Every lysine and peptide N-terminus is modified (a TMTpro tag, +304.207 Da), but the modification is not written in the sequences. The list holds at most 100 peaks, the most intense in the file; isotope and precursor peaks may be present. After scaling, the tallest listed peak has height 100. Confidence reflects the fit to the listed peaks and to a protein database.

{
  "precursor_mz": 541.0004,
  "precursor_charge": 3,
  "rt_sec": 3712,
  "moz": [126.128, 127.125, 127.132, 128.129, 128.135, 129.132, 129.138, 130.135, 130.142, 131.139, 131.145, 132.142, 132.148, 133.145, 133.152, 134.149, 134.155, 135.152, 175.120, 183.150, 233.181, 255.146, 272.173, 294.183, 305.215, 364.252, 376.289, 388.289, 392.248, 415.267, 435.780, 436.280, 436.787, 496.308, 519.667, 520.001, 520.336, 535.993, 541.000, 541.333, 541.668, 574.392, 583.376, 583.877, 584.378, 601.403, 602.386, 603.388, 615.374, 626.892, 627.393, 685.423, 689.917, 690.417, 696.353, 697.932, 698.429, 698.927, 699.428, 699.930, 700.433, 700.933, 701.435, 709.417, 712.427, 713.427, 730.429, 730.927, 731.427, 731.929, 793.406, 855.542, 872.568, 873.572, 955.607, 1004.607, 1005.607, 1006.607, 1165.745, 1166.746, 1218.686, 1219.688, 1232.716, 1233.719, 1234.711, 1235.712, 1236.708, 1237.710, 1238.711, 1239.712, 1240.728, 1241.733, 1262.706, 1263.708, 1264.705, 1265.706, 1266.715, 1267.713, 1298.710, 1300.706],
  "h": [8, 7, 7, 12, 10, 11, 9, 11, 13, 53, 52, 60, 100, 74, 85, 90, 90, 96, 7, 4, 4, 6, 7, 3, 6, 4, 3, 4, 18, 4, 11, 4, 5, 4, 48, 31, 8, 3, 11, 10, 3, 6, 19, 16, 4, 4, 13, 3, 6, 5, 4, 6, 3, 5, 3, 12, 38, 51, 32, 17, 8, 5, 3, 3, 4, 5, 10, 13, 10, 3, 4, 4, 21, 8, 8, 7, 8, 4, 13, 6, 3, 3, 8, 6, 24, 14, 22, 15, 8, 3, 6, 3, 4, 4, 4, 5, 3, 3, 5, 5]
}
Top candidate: SPLM[+15.9949]PAKPR, 99%
Molecular formula: C60[13C]14H127N15[15N]4O18S
Error: +7.1 ppm
Explained intensity: 70%
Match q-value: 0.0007
Stretches of unproven order: P2-L3, P5-K7
Assigned peaks:
126.128 reporter ion
127.125 reporter ion
127.132 reporter ion
128.129 reporter ion
128.135 reporter ion
129.132 reporter ion
129.138 reporter ion
130.135 reporter ion
130.142 reporter ion
131.139 reporter ion
131.145 reporter ion
132.142 reporter ion
132.148 reporter ion
133.145 reporter ion
133.152 reporter ion
134.149 reporter ion
134.155 reporter ion
135.152 reporter ion
175.120 y1
255.146 y2-NH3
272.173 y2
305.215 intact tag
364.252 a1
392.248 b1
519.667 precursor-CH4SO+++
520.001 precursor-CH4SO+++ iso1
520.336 precursor-CH4SO+++ iso2
541.000 precursor+++
541.333 precursor+++ iso1
541.668 precursor+++ iso2
574.392 a3
583.376 y8-CH4SO++
583.877 y8-CH4SO++ iso1
584.378 y8-CH4SO++ iso2
602.386 b3
603.388 b3 iso1
615.374 y8++
685.423 b4-CH4SO
855.542 y5-NH3
872.568 y5
873.572 y5 iso1
955.607 y6-CH4SO
1165.745 y8-CH4SO
1166.746 y8-CH4SO iso1

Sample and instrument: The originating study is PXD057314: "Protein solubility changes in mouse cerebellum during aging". Sample source (organism): Mus musculus. The sample: run type: fraction series; material: cerebellum; fraction: 30. The digestion used trypsin. Mass spectrometer Orbitrap Exploris 480, fragmentation HCD.